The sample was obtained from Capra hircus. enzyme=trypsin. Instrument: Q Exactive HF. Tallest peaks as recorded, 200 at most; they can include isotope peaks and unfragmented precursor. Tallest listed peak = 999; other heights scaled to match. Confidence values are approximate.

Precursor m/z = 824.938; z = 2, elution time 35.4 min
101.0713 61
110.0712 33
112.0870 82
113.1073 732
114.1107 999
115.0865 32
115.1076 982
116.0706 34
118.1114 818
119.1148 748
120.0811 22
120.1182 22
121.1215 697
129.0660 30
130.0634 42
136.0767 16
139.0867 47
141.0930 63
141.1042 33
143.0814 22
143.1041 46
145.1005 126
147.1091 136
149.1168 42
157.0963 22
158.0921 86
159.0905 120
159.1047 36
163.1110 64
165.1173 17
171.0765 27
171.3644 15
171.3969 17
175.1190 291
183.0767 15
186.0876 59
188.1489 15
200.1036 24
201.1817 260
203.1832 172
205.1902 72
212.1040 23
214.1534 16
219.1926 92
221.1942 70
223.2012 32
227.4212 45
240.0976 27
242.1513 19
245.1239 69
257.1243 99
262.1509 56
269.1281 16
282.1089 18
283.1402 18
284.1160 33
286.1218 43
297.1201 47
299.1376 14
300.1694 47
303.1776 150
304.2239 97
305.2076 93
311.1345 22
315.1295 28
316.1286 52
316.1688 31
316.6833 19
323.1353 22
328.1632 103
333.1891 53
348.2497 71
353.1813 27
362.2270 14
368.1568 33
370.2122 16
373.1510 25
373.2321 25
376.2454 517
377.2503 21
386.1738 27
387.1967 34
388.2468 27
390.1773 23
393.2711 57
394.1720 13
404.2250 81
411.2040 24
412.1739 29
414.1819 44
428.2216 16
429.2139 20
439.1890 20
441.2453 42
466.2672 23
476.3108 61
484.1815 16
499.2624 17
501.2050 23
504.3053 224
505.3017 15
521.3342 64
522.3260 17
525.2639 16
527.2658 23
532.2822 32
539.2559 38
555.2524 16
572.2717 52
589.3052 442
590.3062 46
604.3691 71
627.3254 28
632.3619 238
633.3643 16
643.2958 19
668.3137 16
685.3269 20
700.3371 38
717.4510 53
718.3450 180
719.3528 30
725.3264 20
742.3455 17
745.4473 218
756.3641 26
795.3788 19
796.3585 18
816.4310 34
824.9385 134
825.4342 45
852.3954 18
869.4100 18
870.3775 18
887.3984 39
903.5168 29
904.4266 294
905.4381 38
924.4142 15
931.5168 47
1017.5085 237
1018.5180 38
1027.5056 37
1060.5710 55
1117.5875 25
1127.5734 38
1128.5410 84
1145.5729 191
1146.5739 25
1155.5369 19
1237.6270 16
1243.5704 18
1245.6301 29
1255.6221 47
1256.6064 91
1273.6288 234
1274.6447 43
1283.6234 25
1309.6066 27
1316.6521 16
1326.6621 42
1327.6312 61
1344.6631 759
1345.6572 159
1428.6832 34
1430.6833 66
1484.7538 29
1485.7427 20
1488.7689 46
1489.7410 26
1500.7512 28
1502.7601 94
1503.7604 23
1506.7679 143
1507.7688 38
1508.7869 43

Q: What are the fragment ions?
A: 175.1190 = y1 +R, 262.1509 = y2 +S, 333.1891 = y3 +A, 404.2250 = y4 +A, 532.2822 = y5 +Q, 589.3052 = y6 +G, 718.3450 = y7 +E, 904.4266 = y8 +W, 1017.5085 = y9 +L, 1145.5729 = y10 +Q, 1273.6288 = y11 +Q, 376.2454 = b1 +(+304.21)-A, 504.3053 = b2 +Q, 632.3619 = b3 +Q, 745.4473 = b4 +L, 931.5168 = b5 +W, 1060.5710 = b6 +E, 1117.5875 = b7 +G, 158.0921 = y1-NH3, 245.1239 = y2-NH3, 387.1967 = y4-NH3, 572.2717 = y6-NH3, 700.3371 = y7-H2O, 887.3984 = y8-NH3, 1127.5734 = y10-H2O, 1128.5410 = y10-NH3, 1255.6221 = y11-H2O, 1256.6064 = y11-NH3, 348.2497 = a1, 476.3108 = a2, 604.3691 = a3, 717.4510 = a4, 816.4310 = precursor-NH3^2+, 824.9385 = precursor^2+, 115.0865 = internal-AA-CO, 143.0814 = internal-AA, 186.0876 = internal-GQ, 200.1036 = internal-QA, 214.1534 = internal-QL-CO, 242.1513 = internal-QL, 257.1243 = internal-QQ, 297.1201 = internal-EGQ-H2O, 300.1694 = internal-LW, 315.1295 = internal-EGQ, 316.1286 = internal-WE, 328.1632 = internal-GQAA, 373.1510 = internal-WEG, 411.2040 = internal-LWE-H2O, 429.2139 = internal-LWE, 501.2050 = internal-WEGQ, 101.0713 = imm Q, 112.0870 = imm R-NH3, 159.0905 = imm W, 113.1073 = reporter, 114.1107 = reporter, 115.1076 = reporter, 118.1114 = reporter, 119.1148 = reporter, 120.1182 = reporter, 121.1215 = reporter, 377.2503 = b1 iso1, 590.3062 = y6 iso1, 633.3643 = b3 iso1, 719.3528 = y7 iso1, 825.4342 = precursor^2+ iso1, 905.4381 = y8 iso1, 1018.5180 = y9 iso1, 1146.5739 = y10 iso1

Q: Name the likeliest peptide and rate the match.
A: (+304.21)-AQQLWEGQAASR
P(correct): 99%
Other contenders: none in contention